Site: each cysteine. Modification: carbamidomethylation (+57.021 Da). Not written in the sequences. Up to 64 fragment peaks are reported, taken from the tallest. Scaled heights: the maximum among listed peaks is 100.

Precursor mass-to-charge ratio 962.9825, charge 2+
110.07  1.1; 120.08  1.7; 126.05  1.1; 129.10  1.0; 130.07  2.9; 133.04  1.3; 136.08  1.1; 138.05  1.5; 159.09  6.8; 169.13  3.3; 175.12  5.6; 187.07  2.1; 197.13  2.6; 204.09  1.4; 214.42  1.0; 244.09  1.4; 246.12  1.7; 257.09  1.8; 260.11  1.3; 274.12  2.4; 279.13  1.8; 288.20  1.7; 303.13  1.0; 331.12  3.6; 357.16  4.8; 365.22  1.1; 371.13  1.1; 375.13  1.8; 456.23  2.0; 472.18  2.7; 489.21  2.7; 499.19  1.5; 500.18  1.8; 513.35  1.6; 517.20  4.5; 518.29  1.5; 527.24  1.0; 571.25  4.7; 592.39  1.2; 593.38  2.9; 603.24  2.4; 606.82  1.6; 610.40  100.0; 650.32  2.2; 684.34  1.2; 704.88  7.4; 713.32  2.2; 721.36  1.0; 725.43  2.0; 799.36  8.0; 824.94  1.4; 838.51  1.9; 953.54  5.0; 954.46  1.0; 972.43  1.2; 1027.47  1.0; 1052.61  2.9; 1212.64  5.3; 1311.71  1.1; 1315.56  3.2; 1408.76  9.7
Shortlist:
* WSGGEPVCVDIDPPKIR (confident, 99%)
Elemental formula: C85H133N23O26S; Calculated monoisotopic mass: 1923.9513 Da; Error: -0.4 ppm; Share of listed intensity explained: 83%; Bond coverage: 12 of 16; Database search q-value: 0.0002; Measured neutral mass: 1923.950 Da
Fragment assignments: imm C(cam) at 133.04 | imm W at 159.09 | PV-28 internal at 169.13 | y1 at 175.12 | GE internal at 187.07 | PV internal at 197.13 | GGE internal at 244.09 | a2 at 246.12 | VC internal at 260.11 | b2 at 274.12 | y2 at 288.20 | SGGE internal at 331.12 | PVC internal at 357.16 | CVD internal at 375.13 | PVCV internal at 456.23 | a5 at 489.21 | b5-18 at 499.19 | y4 at 513.35 | b5 at 517.20 | y9-17(2+) at 518.29 | PVCVD internal at 571.25 | y5-17 at 593.38 | y10(2+) at 606.82 | y5 at 610.40 | PVCVDI internal at 684.34 | y12(2+) at 704.88 | b7 at 713.32 | y6 at 725.43 | y7 at 838.51 | y8 at 953.54 | b9 at 972.43 | y9 at 1052.61 | y10 at 1212.64 | y11 at 1311.71 | b12 at 1315.56 | y12 at 1408.76

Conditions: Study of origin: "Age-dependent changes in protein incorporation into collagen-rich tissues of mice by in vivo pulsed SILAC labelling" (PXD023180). Species of origin: Mus musculus. Sample conditions: treatment: pulsed SILAC heavy lysine diet. Proteins were subjected to digestion with trypsin. The peptide ions were fragmented by HCD.